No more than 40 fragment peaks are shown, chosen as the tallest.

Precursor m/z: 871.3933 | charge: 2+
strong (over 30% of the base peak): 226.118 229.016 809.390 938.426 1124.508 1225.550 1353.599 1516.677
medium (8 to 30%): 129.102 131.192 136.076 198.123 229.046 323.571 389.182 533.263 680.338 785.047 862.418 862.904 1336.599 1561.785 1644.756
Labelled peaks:
* 533.263 = y5
* 680.338 = y6 +F
* 809.390 = y7 +E
* 938.426 = y8 +E
* 1124.508 = y9 +W
* 1225.550 = y10 +T
* 1353.599 = y11 +Q
* 1516.677 = y12 +Y
* 1644.756 = y13 +Q
* 226.118 = b2 +PQ
* 389.182 = b3 +Y
* 1336.599 = y11-NH3
* 198.123 = a2
* 136.076 = immonium Y
Interpretation: PQYQTWEEFSRAAE (very strong)
Error: -1.3 ppm
Share of listed intensity explained: 78%
Bonds covered: 9 of 13
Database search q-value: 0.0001
From protein: Signal recognition particle 9 kDa protein (SRP9, P49458)
Location: 2-15
Organism: Homo sapiens
Stretches of unproven order: S10-E14

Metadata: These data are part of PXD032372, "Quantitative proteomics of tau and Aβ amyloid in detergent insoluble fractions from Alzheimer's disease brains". This sample is of Homo sapiens origin. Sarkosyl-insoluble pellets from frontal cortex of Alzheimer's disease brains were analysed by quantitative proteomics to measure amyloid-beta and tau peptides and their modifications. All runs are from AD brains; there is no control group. Sample details: material: frontal cortex; clinical group: Alzheimer's disease. Proteolytic enzyme: Lys-N. The instrument was Orbitrap Eclipse, and the fragmentation method was HCD.